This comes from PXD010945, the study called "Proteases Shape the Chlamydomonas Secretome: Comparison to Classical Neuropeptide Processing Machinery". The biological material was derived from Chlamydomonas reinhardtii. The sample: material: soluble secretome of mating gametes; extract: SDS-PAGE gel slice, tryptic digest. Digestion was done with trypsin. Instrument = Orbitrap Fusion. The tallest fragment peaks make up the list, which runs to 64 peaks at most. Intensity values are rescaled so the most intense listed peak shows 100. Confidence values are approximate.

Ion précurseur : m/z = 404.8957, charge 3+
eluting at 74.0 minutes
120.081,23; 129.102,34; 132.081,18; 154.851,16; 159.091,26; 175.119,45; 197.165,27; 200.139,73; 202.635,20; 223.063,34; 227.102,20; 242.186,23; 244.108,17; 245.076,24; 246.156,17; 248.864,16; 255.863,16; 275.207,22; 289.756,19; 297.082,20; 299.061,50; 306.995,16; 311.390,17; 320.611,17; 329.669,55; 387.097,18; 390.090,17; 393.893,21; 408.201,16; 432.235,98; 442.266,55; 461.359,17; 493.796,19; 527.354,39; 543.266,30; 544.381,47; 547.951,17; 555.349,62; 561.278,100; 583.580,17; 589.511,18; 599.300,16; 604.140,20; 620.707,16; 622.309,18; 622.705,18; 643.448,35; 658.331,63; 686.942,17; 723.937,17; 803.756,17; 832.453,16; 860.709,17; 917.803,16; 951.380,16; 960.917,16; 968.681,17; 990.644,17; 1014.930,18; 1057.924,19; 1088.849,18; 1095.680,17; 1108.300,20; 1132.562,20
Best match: KIAELPEWAR (almost certain)
Chemical formula: C56H89N15O15; Monoisotopic mass: 1211.6663 Da; Error: -0.8 ppm; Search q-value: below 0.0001; From protein: Uncharacterized protein (CHLRE_17g744147v5, A0A2K3CS00); Protein positions: 478-487; Stretches of unproven order: K1-I2, A3-E4
Explained peaks:
120.081,23 ?; 129.102,34 ?; 132.081,18 ?; 154.851,16 ?; 159.091,26 imm W; 175.119,45 y1; 197.165,27 ?; 200.139,73 ?; 202.635,20 ?; 223.063,34 ?; 227.102,20 ?; 242.186,23 b2; 244.108,17 ?; 245.076,24 ?; 246.156,17 y2; 248.864,16 ?; 255.863,16 ?; 275.207,22 ?; 289.756,19 ?; 297.082,20 ?; 299.061,50 ?; 306.995,16 ?; 311.390,17 ?; 320.611,17 ?; 329.669,55 y5²⁺; 387.097,18 ?; 390.090,17 ?; 393.893,21 ?; 408.201,16 ?; 432.235,98 y3; 442.266,55 b4; 461.359,17 ?; 493.796,19 ?; 527.354,39 a5; 543.266,30 y4-H2O; 544.381,47 ?; 547.951,17 ?; 555.349,62 b5; 561.278,100 y4; 583.580,17 ?; 589.511,18 ?; 599.300,16 ?; 604.140,20 ?; 620.707,16 ?; 622.309,18 ?; 622.705,18 ?; 643.448,35 ?; 658.331,63 y5; 686.942,17 ?; 723.937,17 ?; 803.756,17 ?; 832.453,16 ?; 860.709,17 ?; 917.803,16 ?; 951.380,16 ?; 960.917,16 ?; 968.681,17 ?; 990.644,17 ?; 1014.930,18 ?; 1057.924,19 ?; 1088.849,18 ?; 1095.680,17 ?; 1108.300,20 ?; 1132.562,20 ?